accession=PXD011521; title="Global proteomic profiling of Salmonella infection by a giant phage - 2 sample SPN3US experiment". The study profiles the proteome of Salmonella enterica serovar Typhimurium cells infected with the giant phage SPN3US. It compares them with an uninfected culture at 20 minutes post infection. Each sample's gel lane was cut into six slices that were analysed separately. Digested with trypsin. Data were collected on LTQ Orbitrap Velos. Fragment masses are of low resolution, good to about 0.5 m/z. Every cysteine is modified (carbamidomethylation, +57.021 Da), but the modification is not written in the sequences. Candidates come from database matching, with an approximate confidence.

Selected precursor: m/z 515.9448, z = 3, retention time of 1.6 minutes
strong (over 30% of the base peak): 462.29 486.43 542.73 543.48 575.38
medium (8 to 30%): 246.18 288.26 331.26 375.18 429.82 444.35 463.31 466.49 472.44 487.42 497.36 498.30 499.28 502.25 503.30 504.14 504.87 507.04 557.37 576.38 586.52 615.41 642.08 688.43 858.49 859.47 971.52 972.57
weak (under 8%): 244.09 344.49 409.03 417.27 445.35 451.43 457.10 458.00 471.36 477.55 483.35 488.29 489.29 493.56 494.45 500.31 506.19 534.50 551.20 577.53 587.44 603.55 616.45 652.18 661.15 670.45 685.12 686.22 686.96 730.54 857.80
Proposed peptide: (+26)-AQYLIDQLLSEAR
Confidence: more likely than not
Precursor neutral mass: 1544.813 Da
Assignments: 246.18 [y(2)]; 288.26 [y(5)++]; 375.18 [y(3)]; 429.82 [b(7)++]; 444.35 [y(4)-H2O]; 445.35 [y(4)-H2O isotope]; 462.29 [y(4)]; 463.31 [y(4) isotope]; 466.49 [y(8)++]; 486.43 [b(8)++]; 502.25 [b(4)]; 542.73 [b(9)++]; 557.37 [y(5)-H2O]; 575.38 [y(5)]; 576.38 [y(5) isotope]; 586.52 [b(10)++]; 615.41 [b(5)]; 616.45 [b(5) isotope]; 642.08 [b(11)-H2O++]; 670.45 [y(6)-H2O]; 688.43 [y(6)]; 730.54 [b(6)]; 858.49 [b(7)]; 859.47 [b(7) isotope]; 971.52 [b(8)]; 972.57 [b(8) isotope]